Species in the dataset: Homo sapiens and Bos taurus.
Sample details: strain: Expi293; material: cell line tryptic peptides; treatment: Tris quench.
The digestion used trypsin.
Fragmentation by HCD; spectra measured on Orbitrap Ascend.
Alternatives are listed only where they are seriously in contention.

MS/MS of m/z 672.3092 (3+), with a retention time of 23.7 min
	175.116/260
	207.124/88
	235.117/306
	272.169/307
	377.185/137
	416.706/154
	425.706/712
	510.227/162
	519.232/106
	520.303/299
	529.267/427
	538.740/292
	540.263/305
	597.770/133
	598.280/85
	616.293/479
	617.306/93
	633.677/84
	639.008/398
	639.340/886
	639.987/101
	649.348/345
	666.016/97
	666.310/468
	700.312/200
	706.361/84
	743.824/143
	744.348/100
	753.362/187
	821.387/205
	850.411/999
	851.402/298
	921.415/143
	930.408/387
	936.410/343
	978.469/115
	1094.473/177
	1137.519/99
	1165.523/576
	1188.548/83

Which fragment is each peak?
  175.116 y1 +R
  529.267 y4 +PQE
  616.293 y5 +S
  753.362 y6 +H
  377.185 y6++
  850.411 y7 +P
  425.706 y7++
  978.469 y9 +GA
  540.263 y10++ +T
  597.770 y11++ +D
  520.303 b3 +[+304.2071]-SGA
  649.348 b4 +E
  706.361 b5 +G
  821.387 b6 +D
  936.410 b7 +D
  1094.473 b9 +TG
  1165.523 b10 +A
  700.312 b12++ +PH
  743.824 b13++ +S
  598.280 y5-H2O
  416.706 y7-H2O++
  1137.519 a10
  666.310 p-H2O+++
  207.124 PH-CO internal
  235.117 PH internal

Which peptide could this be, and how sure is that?
[+304.2071]-SGAEGDDTGAPHSPQER (confident, 99%)

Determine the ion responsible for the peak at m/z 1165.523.
The peak at m/z 1165.523 is assigned to b10, which represents the first 10 residues (SGAEGDDTGA), charge 1+.